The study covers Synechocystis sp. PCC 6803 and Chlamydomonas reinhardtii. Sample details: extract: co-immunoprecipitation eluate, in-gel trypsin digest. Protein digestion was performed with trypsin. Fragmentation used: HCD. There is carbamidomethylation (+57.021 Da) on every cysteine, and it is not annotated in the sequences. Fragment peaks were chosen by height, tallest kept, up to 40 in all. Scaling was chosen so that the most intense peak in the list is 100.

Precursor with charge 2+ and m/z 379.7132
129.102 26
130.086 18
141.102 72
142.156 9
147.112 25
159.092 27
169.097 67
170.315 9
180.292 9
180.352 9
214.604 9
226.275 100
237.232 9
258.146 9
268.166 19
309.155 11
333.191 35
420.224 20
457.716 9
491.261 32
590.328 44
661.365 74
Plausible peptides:
1. PAVASWK, probability 0.99
Calculated mass: 757.4123 Da
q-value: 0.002
Protein: Phosphoserine aminotransferase (CHLRE_07g331550v5, A8IH03)
Location: 173-179
Taxon: Chlamydomonas reinhardtii
Labelled peaks: {"y1-18": 129.10, "y1-17": 130.09, "a2": 141.10, "y1": 147.11, "immonium W": 159.09, "b2": 169.10, "VAS internal": 258.15, "b3": 268.17, "y2": 333.19, "y3": 420.22, "y4": 491.26, "y5": 590.33, "y6": 661.37}